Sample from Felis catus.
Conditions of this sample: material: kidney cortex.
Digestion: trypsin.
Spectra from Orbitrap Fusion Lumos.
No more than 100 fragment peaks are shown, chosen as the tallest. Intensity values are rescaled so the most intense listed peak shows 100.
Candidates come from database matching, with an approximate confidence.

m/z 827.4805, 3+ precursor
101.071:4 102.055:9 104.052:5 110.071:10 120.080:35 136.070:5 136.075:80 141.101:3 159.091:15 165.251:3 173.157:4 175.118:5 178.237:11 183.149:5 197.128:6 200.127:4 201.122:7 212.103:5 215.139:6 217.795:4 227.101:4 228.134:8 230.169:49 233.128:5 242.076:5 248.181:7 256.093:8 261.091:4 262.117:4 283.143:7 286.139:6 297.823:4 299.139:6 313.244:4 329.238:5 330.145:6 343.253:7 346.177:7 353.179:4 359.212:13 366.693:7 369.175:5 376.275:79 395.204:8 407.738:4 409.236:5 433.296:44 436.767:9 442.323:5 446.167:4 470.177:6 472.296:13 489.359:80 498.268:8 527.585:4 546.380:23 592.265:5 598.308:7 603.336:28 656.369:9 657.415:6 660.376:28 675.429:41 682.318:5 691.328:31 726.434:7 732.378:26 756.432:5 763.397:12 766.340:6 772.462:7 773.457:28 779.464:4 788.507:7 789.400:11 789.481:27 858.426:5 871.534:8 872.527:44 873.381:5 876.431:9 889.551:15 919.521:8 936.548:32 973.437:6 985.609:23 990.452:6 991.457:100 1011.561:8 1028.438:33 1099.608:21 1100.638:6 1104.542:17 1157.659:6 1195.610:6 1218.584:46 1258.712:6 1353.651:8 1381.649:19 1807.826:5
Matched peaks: 376.275 = y1+ | 433.296 = y2+ | 546.380 = y3+ | 675.429 = y4+ | 788.507 = y5+ | 889.551 = y6+ | 660.376 = b4+ | 773.457 = b5+ | 872.527 = b6+ | 985.609 = b7+ | 1100.638 = b8+ | 1157.659 = b9+ | 1258.712 = b10+ | 657.415 = y4-H2O+ | 436.767 = y6-NH3++ | 286.139 = internal LN[Deamidated]G | 102.055 = immonium E | 136.075 = immonium Y | 230.169 = intact tag
Top hit: [TMT6plex]-TITDIVLN[Deamidated]GTAYVTLEIGK[TMT6plex] (98%)
Monoisotopic mass: 2479.4191 Da
Matched intensity: 35%
Protein match: 2,4-dienoyl-CoA reductase 1 (NADK, A0ABI7YMC4)
Location: 360-378
Protein's organism: Felis catus
Observed mass: 2479.420 Da